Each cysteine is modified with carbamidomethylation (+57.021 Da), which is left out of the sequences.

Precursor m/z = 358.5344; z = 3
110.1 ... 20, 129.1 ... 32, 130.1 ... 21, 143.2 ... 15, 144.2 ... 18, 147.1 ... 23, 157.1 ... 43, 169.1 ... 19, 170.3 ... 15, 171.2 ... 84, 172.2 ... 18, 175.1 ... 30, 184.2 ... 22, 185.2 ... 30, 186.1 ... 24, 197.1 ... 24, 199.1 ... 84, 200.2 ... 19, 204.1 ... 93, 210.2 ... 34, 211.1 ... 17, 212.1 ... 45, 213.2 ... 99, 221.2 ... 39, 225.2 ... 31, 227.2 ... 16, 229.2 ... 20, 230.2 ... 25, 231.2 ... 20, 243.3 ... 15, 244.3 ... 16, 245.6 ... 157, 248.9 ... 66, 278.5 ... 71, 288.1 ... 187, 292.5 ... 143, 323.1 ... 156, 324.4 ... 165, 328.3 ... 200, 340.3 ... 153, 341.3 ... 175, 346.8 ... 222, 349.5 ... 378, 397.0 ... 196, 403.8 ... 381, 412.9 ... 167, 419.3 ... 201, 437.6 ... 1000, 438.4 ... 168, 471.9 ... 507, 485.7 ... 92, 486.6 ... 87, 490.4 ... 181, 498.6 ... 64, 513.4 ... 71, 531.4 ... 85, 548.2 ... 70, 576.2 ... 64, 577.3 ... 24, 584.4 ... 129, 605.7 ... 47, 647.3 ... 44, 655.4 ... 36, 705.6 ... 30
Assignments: 175.1 [y1 +R]; 288.1 [y2 +L]; 419.3 [y3 +M]; 490.4 [y4 +A]; 245.6 [y4++]; 513.4 [b5]; 584.4 [b6 +A]; 655.4 [b7 +A]; 328.3 [b7++]; 157.1 [y1-H2O]; 129.1 [a1]
Hits:
#1 RIGEGAAMLR [95%]
PTMs: none | Elemental formula: C44H80N16O13S | Calculated monoisotopic mass: 1072.5811 Da | Share of listed intensity explained: 19% | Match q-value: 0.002 | From protein: Pyridoxal 5'-phosphate synthase subunit PdxS (pdxS, A6QEH1) | Residues: 139-148

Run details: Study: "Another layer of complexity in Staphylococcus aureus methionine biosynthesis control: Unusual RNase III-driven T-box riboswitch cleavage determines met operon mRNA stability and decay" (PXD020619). This one is from Staphylococcus aureus subsp. aureus str. Newman. Conditions of this sample: strain: Newman; material: cells; medium: chemically defined medium without methionine; treatment: methionine addition after methionine deprivation; dose: 10 mM methionine. Digestion: trypsin. The fragment scans are low resolution (about ±0.5 m/z).